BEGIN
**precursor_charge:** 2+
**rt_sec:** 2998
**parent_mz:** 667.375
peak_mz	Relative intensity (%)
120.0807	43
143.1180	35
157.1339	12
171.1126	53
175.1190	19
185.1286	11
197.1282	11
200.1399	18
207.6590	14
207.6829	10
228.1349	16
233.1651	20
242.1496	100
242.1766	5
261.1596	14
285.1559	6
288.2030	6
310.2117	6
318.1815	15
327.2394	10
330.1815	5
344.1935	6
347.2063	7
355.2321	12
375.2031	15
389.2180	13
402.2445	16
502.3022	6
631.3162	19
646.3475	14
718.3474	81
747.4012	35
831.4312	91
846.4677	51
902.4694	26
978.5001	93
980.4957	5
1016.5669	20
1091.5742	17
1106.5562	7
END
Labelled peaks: y1 +R = 175.1190; y2 +L = 288.2030; y4 +DV = 502.3022; y6 +SG = 646.3475; y7 +T = 747.4012; y8 +V = 846.4677; y10 +GI = 1016.5669; b2 +LG = 171.1126; b3 +F = 318.1815; b4 +G = 375.2031; a2 = 143.1180; a4 = 347.2063; imm. F = 120.0807
Top hit: LGFGIVTSGDVLR
How sure: very high
Lower-ranked matches: none found
Chemical formula: C60H100N16O18 | Calculated monoisotopic mass: 1332.7402 Da | Bond coverage: 9 of 12 | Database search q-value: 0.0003 | Protein: Agmatinase (RAM_13325, A0A9R0NV61) | Location: 202-214 | Stretches of unproven order: L1-G2, S8-G9, D10-V11
Probably mixed in: GLALFLSNDNLR (2+, m/z 666.87): b3 = 242.1496; b4 = 355.2321; y3 = 402.2445; y5 = 631.3162; y6 = 718.3474; y7 = 831.4312; y8 = 978.5001

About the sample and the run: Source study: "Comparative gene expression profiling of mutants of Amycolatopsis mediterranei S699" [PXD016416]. The biological source of the sample is Amycolatopsis mediterranei S699. Recorded for this sample: material: cells. The sample was digested using trypsin. MS used: Q Exactive.